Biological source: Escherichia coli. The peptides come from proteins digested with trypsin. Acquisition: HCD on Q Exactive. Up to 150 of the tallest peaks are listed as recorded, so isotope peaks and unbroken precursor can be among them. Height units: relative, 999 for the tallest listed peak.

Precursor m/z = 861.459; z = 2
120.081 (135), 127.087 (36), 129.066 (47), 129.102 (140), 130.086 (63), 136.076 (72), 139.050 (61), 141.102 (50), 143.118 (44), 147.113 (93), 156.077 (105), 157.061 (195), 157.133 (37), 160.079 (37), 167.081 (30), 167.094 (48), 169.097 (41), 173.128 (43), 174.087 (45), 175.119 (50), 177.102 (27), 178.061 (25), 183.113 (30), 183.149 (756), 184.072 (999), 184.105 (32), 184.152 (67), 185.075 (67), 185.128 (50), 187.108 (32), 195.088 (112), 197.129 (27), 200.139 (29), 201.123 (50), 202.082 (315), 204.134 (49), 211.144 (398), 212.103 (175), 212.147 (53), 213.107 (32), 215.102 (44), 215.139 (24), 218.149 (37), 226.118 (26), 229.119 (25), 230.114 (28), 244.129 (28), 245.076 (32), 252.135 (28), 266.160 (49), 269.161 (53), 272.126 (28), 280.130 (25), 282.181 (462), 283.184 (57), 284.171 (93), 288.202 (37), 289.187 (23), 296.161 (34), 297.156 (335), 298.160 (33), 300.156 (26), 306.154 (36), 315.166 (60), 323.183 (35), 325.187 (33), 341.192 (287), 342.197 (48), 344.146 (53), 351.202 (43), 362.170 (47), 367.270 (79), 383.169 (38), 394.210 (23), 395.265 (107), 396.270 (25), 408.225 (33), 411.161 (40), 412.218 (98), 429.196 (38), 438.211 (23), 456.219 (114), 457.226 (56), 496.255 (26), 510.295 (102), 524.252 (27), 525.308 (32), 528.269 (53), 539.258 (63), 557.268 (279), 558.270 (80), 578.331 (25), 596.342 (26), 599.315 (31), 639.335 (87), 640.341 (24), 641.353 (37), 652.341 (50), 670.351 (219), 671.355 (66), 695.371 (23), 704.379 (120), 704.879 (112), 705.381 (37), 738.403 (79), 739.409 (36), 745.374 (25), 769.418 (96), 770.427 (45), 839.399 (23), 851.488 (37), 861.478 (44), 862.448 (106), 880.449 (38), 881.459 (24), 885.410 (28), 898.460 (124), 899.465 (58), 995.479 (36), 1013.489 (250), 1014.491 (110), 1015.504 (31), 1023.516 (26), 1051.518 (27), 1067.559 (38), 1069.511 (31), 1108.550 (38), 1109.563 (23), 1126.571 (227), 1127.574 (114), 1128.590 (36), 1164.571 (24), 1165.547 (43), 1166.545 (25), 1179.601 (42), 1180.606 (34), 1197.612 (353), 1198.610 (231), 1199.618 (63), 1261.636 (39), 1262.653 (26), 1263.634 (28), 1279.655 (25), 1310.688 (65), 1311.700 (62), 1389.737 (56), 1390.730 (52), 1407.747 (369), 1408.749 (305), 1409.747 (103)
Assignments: 147.11 = y1, 284.17 = y2, 341.19 = y3, 456.22 = y4, 557.27 = y5, 670.35 = y6, 769.42 = y7, 898.46 = y8, 1013.49 = y9, 1126.57 = y10, 1197.61 = y11, 599.32 = y11++, 1310.69 = y12, 1407.75 = y13, 704.38 = y13++, 202.08 = b2, 315.17 = b3, 412.22 = b4, 525.31 = b5, 596.34 = b6, 129.10 = y1-H2O, 130.09 = y1-NH3, 266.16 = y2-H2O, 323.18 = y3-H2O, 438.21 = y4-H2O, 539.26 = y5-H2O, 652.34 = y6-H2O, 880.45 = y8-H2O, 995.48 = y9-H2O, 1108.55 = y10-H2O, 1179.60 = y11-H2O, 1389.74 = y13-H2O, 695.37 = y13-H2O++, 184.07 = b2-H2O, 297.16 = b3-H2O, 394.21 = b4-H2O, 578.33 = b6-H2O, 174.09 = a2, 157.13 = IA-CO internal, 167.09 = GH-CO internal, 173.13 = SL-CO internal, 183.11 = SL-H2O internal, 183.15 = LP-CO internal, 185.13 = IA internal, 195.09 = GH internal, 197.13 = IT-H2O internal, 201.12 = SL internal, 211.14 = LP internal, 215.14 = IT internal, 229.12 = LD internal, 245.08 = DE internal, 282.18 = PIA internal, 300.16 = ALD internal, 344.15 = DEV internal, 395.27 = LPIA internal, 411.16 = TDGH internal, 429.20 = ALDE internal, 457.23 = LDEV internal, 510.30 = PIALD internal, 639.34 = PIALDE internal, 184.15 = LP-CO internal isotope, 185.08 = b2-H2O isotope, 212.15 = LP internal isotope, 283.18 = PIA internal isotope, 298.16 = b3-H2O isotope, 342.20 = y3 isotope, 396.27 = LPIA internal isotope, 558.27 = y5 isotope, 640.34 = PIALDE internal isotope, 671.36 = y6 isotope, 704.88 = y13++ isotope, 705.38 = y13++ 2nd isotope, 770.43 = y7 isotope, 881.46 = y8-H2O isotope, 899.47 = y8 isotope, 1014.49 = y9 isotope, 1109.56 = y10-H2O isotope, 1127.57 = y10 isotope, 1180.61 = y11-H2O isotope, 1198.61 = y11 isotope, 1199.62 = y11 2nd isotope, 1311.70 = y12 isotope, 1390.73 = y13-H2O isotope, 1408.75 = y13 isotope, 1409.75 = y13 2nd isotope
Peptide call: (cam)-GSLPIALDEVITDGHK (prob. 75%)
Measured neutral mass: 1720.903 Da